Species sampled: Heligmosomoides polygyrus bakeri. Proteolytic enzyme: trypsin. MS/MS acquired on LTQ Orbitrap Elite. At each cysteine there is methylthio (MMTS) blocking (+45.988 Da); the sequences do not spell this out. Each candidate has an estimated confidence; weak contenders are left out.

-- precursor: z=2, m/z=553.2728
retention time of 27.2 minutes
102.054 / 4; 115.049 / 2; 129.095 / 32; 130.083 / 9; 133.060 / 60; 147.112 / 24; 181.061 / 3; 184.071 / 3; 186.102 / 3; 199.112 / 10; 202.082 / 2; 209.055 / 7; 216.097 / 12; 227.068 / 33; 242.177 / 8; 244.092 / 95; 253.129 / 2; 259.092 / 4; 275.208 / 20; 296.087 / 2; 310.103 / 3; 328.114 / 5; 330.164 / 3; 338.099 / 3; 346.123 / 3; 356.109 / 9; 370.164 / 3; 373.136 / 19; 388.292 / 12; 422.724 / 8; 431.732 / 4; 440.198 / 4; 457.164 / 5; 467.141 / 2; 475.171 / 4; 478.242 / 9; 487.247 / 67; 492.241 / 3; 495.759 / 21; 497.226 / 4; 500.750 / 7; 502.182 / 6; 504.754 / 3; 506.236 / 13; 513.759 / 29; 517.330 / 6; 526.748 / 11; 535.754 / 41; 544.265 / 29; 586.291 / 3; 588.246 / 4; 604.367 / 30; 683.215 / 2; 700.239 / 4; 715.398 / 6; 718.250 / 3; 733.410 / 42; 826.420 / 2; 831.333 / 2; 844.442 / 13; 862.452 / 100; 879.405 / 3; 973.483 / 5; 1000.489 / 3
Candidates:
- DQEESELKK [0.99]
PTMs: none
Elemental formula: C45H76N12O20
Calculated mass: 1104.5299 Da
Mass error: +1.1 ppm
Bonds covered: 8 of 8
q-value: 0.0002
Protein: Secreted RxLR effector peptide protein (HPBE_LOCUS8977, A0A183FNB7)
Residues: 30-38
Species: Heligmosomoides polygyrus
Order taken from the database: none
Peak identities:
102.054 / 4 <imm E>; 115.049 / 2 <?>; 129.095 / 32 <?>; 130.083 / 9 <?>; 133.060 / 60 <?>; 147.112 / 24 <y1>; 181.061 / 3 <?>; 184.071 / 3 <?>; 186.102 / 3 <?>; 199.112 / 10 <?>; 202.082 / 2 <?>; 209.055 / 7 <?>; 216.097 / 12 <a2>; 227.068 / 33 <b2-NH3>; 242.177 / 8 <?>; 244.092 / 95 <b2>; 253.129 / 2 <?>; 259.092 / 4 <internal-EE>; 275.208 / 20 <y2>; 296.087 / 2 <?>; 310.103 / 3 <?>; 328.114 / 5 <internal-EES-H2O>; 330.164 / 3 <internal-SEL>; 338.099 / 3 <?>; 346.123 / 3 <internal-EES>; 356.109 / 9 <b3-NH3>; 370.164 / 3 <?>; 373.136 / 19 <b3>; 388.292 / 12 <y3>; 422.724 / 8 <y7-H2O²⁺>; 431.732 / 4 <y7²⁺>; 440.198 / 4 <?>; 457.164 / 5 <?>; 467.141 / 2 <?>; 475.171 / 4 <internal-EESE>; 478.242 / 9 <?>; 487.247 / 67 <y8-NH3²⁺>; 492.241 / 3 <?>; 495.759 / 21 <y8²⁺>; 497.226 / 4 <?>; 500.750 / 7 <?>; 502.182 / 6 <b4>; 504.754 / 3 <?>; 506.236 / 13 <?>; 513.759 / 29 <?>; 517.330 / 6 <y4>; 526.748 / 11 <?>; 535.754 / 41 <?>; 544.265 / 29 <precursor-H2O²⁺>; 586.291 / 3 <?>; 588.246 / 4 <?>; 604.367 / 30 <y5>; 683.215 / 2 <?>; 700.239 / 4 <b6-H2O>; 715.398 / 6 <y6-H2O>; 718.250 / 3 <b6>; 733.410 / 42 <y6>; 826.420 / 2 <?>; 831.333 / 2 <b7>; 844.442 / 13 <y7-H2O>; 862.452 / 100 <y7>; 879.405 / 3 <?>; 973.483 / 5 <y8-NH3>; 1000.489 / 3 <?>